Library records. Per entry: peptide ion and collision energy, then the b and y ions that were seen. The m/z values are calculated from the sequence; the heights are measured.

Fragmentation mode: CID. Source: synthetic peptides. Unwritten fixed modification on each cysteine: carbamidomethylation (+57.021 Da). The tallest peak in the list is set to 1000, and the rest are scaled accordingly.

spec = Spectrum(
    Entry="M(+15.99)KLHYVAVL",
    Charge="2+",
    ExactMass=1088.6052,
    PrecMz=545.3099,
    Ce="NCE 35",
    peak_mz=np.array([231.170, 394.710, 430.228, 479.763, 526.281, 689.344, 788.412, 859.449, 958.518]),
    intensity=np.array([30, 30, 150, 1000, 40, 20, 60, 60, 20]),
    assignment=["y2", "b6^2+", "b7^2+", "b8^2+", "b4", "b5", "b6", "b7", "b8"]
)

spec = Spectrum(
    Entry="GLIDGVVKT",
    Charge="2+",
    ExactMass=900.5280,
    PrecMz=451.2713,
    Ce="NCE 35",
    peak_mz=np.array([171.113, 248.160, 284.197, 347.229, 366.219, 391.742, 399.224, 422.761, 446.297, 503.319, 555.314, 618.346, 654.382, 731.430, 782.477]),
    intensity=np.array([143, 157, 129, 100, 229, 1000, 114, 257, 14, 129, 200, 428, 700, 400, 614]),
    assignment=["b2", "y2", "b3", "y3", "y7^2+", "b8^2+", "b4", "y8^2+", "y4", "y5", "b6", "y6", "b7", "y7", "b8"]
)

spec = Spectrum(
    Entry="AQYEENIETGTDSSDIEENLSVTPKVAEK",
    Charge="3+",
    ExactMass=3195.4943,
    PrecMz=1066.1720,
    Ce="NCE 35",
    peak_mz=np.array([363.166, 446.261, 492.209, 536.324, 593.346, 621.251, 657.867, 671.409, 722.388, 735.294, 772.456, 778.930, 836.444, 848.378, 871.525, 879.960, 923.476, 958.557, 977.421, 980.989, 1031.513, 1078.469, 1110.547, 1135.490, 1175.069, 1185.684, 1231.611, 1236.538, 1288.632, 1314.726, 1351.565, 1353.154, 1417.675, 1443.769, 1461.180, 1499.207, 1525.629, 1556.853]),
    intensity=np.array([20, 10, 20, 20, 20, 30, 10, 70, 20, 30, 160, 40, 30, 150, 40, 70, 140, 110, 110, 80, 120, 20, 530, 30, 1000, 20, 250, 40, 350, 30, 20, 270, 240, 30, 10, 450, 30, 10]),
    assignment=["b3", "y4", "b4", "y10^2+", "y11^2+", "b5", "y12^2+", "y6", "y13^2+", "b6", "y7", "y14^2+", "y15^2+", "b7", "y8", "y16^2+", "y17^2+", "y9", "b8", "y18^2+", "y19^2+", "b9", "y21^2+", "b10", "y22^2+", "y11", "y23^2+", "b11", "y24^2+", "y12", "b12", "y25^2+", "y26^2+", "y13", "b27^2+", "y27^2+", "b14", "y14"]
)

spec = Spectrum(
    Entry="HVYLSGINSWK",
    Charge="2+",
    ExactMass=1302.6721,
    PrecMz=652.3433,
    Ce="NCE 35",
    peak_mz=np.array([237.135, 333.192, 400.198, 420.224, 486.251, 513.282, 534.267, 600.314, 704.373, 770.420, 791.405, 884.462, 904.489, 971.495, 1067.552, 1157.574, 1166.620]),
    intensity=np.array([210, 10, 50, 10, 10, 50, 30, 40, 80, 30, 170, 20, 170, 30, 1000, 20, 120]),
    assignment=["b2", "y2", "b3", "y3", "b9^2+", "b4", "y4", "b5", "y6", "b7", "y7", "b8", "y8", "b9", "y9", "b10", "y10"]
)

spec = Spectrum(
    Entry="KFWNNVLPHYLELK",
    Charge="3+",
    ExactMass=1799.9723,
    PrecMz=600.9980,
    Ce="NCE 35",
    peak_mz=np.array([260.197, 276.171, 345.672, 395.206, 401.727, 450.253, 451.748, 462.250, 502.324, 506.795, 556.329, 568.804, 576.293, 613.351, 650.335, 665.387, 670.372, 690.336, 706.877, 763.412, 771.399, 789.404, 802.446, 827.941, 836.946, 899.499, 902.488, 1012.583]),
    intensity=np.array([220, 20, 40, 70, 40, 410, 20, 10, 30, 30, 10, 80, 20, 10, 50, 90, 40, 120, 60, 250, 1000, 250, 40, 130, 660, 570, 220, 90]),
    assignment=["y2", "b2", "b5^2+", "b6^2+", "y6^2+", "y7^2+", "b7^2+", "b3", "y4", "y8^2+", "y9^2+", "b9^2+", "b4", "y10^2+", "b10^2+", "y5", "y11^2+", "b5", "b11^2+", "y12^2+", "b12^2+", "b6", "y6", "b13^2+", "y13^2+", "y7", "b7", "y8"]
)

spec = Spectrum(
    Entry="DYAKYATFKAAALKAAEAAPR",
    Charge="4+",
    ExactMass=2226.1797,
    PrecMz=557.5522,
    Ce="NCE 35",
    peak_mz=np.array([175.119, 272.172, 279.098, 307.666, 343.209, 350.135, 356.877, 363.519, 380.556, 387.198, 407.233, 410.877, 414.246, 423.254, 434.556, 463.775, 472.277, 478.230, 480.727, 499.293, 505.960, 529.639, 534.812, 538.628, 543.289, 544.774, 562.307, 570.330, 580.293, 583.993, 605.321, 614.326, 615.811, 626.691, 629.000, 634.378, 641.293, 650.370, 651.330, 652.679, 685.363, 704.725, 707.912, 712.330, 758.436, 771.919, 793.954, 807.438, 813.378, 875.486, 926.542, 939.533, 942.996, 960.446, 1088.541]),
    intensity=np.array([50, 60, 80, 20, 110, 40, 20, 20, 10, 20, 60, 20, 290, 50, 20, 50, 60, 40, 40, 100, 60, 1000, 360, 130, 420, 210, 10, 440, 20, 290, 70, 290, 140, 210, 70, 280, 80, 180, 600, 60, 320, 80, 100, 90, 40, 90, 40, 50, 90, 100, 20, 50, 30, 80, 10]),
    assignment=["y1", "y2", "b2", "y6^2+", "y3", "b3", "y11^3+", "b9^3+", "y12^3+", "b10^3+", "y8^2+", "b11^3+", "y4", "y13^3+", "b12^3+", "y9^2+", "y14^3+", "b4", "b8^2+", "y10^2+", "y15^3+", "y16^3+", "y11^2+", "b15^3+", "y5", "b9^2+", "b16^3+", "y12^2+", "b10^2+", "y17^3+", "b17^3+", "y6", "b11^2+", "y18^3+", "b18^3+", "y13^2+", "b5", "y19^3+", "b12^2+", "b19^3+", "y7", "y20^3+", "y14^2+", "b6", "y15^2+", "b14^2+", "y16^2+", "b15^2+", "b7", "y17^2+", "y9", "y18^2+", "b18^2+", "b8", "b9"]
)

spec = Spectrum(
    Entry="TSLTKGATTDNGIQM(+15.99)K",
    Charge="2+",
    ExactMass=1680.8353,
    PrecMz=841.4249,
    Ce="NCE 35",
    peak_mz=np.array([294.148, 302.171, 403.219, 422.207, 531.314, 535.291, 545.772, 574.283, 576.272, 588.335, 592.312, 630.825, 640.319, 659.372, 690.843, 694.854, 706.355, 747.385, 760.420, 768.372, 790.901, 821.382, 861.468, 922.430, 976.495, 1023.478, 1090.537, 1094.515, 1151.536, 1260.643, 1279.631, 1380.679, 1388.702, 1535.737]),
    intensity=np.array([53, 53, 158, 53, 105, 79, 26, 53, 26, 79, 79, 26, 79, 237, 237, 79, 842, 316, 263, 342, 211, 342, 53, 158, 658, 368, 26, 237, 1000, 158, 184, 79, 53, 26]),
    assignment=["y2", "b3", "b4", "y3", "b5", "y4", "b11^2+", "b12^2+", "y11^2+", "b6", "y5", "b13^2+", "y12^2+", "b7", "y13^2+", "b14^2+", "y6", "y14^2+", "b8", "b15^2+", "y15^2+", "y7", "b9", "y8", "b10", "y9", "b11", "y10", "y11", "b13", "y12", "y13", "b14", "b15"]
)

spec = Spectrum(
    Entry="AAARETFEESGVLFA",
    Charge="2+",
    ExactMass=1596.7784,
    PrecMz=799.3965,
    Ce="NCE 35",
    peak_mz=np.array([237.123, 350.207, 370.220, 499.262, 503.235, 506.297, 546.751, 575.262, 593.329, 600.310, 624.796, 681.338, 692.841, 722.372, 728.359, 747.378, 754.873, 763.878, 851.415, 876.421, 998.483, 1005.464, 1092.496, 1099.531, 1149.517, 1228.573, 1248.585, 1361.670]),
    intensity=np.array([30, 80, 20, 30, 10, 10, 10, 80, 60, 70, 490, 790, 70, 70, 120, 120, 1000, 190, 50, 110, 30, 160, 80, 20, 50, 10, 440, 210]),
    assignment=["y2", "y3", "b4", "b5", "b9^2+", "y5", "b10^2+", "b11^2+", "y6", "b6", "b12^2+", "b13^2+", "y12^2+", "y7", "y13^2+", "b7", "b14^2+", "y14^2+", "y8", "b8", "y9", "b9", "b10", "y10", "b11", "y11", "b12", "b13"]
)